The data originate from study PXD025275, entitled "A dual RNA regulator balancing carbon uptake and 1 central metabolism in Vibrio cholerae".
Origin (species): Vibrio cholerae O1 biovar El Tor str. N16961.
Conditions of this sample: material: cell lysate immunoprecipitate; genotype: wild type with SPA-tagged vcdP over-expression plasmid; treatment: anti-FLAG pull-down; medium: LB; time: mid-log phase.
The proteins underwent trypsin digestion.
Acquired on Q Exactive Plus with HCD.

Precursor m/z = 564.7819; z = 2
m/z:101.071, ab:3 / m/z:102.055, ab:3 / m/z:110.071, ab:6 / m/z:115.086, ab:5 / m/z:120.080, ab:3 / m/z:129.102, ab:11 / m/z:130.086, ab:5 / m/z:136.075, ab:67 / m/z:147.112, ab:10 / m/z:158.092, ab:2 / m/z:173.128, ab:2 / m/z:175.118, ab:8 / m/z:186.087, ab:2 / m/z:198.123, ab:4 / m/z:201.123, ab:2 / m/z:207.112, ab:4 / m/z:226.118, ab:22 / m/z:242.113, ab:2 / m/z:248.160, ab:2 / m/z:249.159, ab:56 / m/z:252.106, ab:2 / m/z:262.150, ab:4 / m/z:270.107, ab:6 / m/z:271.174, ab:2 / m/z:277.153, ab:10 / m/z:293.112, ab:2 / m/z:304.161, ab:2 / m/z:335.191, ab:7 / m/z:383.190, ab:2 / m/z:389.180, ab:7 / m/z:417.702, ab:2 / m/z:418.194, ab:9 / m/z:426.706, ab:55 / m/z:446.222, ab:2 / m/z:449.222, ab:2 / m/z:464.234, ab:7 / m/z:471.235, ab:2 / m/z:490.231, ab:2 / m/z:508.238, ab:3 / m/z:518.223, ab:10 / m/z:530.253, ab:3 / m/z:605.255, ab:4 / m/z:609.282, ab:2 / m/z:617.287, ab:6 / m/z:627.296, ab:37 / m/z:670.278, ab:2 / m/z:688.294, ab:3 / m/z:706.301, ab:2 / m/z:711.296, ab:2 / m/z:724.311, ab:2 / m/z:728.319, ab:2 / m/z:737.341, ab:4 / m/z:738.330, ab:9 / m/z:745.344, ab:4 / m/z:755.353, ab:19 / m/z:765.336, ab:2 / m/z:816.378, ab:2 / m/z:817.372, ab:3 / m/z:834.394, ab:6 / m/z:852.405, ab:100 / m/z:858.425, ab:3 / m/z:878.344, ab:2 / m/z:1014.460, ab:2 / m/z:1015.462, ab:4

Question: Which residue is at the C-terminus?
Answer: K, lysine.

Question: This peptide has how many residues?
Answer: Length: 9 residues.

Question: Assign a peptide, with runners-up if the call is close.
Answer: IYPQYESTK, 99%

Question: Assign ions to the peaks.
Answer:
147.112: y1 +K
248.160: y2 +T
335.191: y3 +S
464.234: y4 +E
627.296: y5 +Y
755.353: y6 +Q
852.405: y7 +P
426.706: y7(2+)
1015.462: y8 +Y
508.238: y8(2+)
277.153: b2 +IY
129.102: y1-H2O
130.086: y1-NH3
446.222: y4-H2O
609.282: y5-H2O
737.341: y6-H2O
738.330: y6-NH3
834.394: y7-H2O
417.702: y7-H2O(2+)
418.194: y7-NH3(2+)
249.159: a2
198.123: internal PQ-CO
226.118: internal PQ
293.112: internal YE
389.180: internal YPQ
518.223: internal PQYE
605.255: internal PQYES
706.301: internal PQYEST
101.071: imm. Q
102.055: imm. E
136.075: imm. Y